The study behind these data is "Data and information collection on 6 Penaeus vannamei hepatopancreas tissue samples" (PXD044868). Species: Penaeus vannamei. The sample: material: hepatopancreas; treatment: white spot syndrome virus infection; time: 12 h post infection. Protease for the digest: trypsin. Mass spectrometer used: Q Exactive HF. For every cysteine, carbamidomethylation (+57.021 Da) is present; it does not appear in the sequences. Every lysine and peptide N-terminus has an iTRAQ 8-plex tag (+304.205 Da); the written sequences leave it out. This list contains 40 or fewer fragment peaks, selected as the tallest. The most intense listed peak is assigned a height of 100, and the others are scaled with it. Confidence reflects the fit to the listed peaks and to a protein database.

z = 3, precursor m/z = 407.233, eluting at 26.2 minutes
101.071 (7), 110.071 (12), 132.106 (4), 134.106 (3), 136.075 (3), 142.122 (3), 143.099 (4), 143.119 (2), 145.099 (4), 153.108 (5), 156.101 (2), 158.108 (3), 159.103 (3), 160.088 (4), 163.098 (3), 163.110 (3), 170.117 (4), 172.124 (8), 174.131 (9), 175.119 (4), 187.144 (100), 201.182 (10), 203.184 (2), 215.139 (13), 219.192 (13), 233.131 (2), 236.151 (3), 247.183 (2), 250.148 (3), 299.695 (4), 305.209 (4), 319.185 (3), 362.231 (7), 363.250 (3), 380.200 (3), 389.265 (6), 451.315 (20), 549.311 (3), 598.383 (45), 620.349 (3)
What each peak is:
  175.12 y1
  549.31 y5
  620.35 y6
  362.23 b1
  250.15 b2++
  110.07 H immonium
  305.21 tag ion
Peptide: GHTAGIFGR
How sure: 90%
PTMs: only the fixed ones
Theoretical neutral mass: 1218.6776 Da
Intensity explained: 11%
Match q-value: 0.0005
Precursor neutral mass: 1218.677 Da
Order not shown by the fragments: G5-G8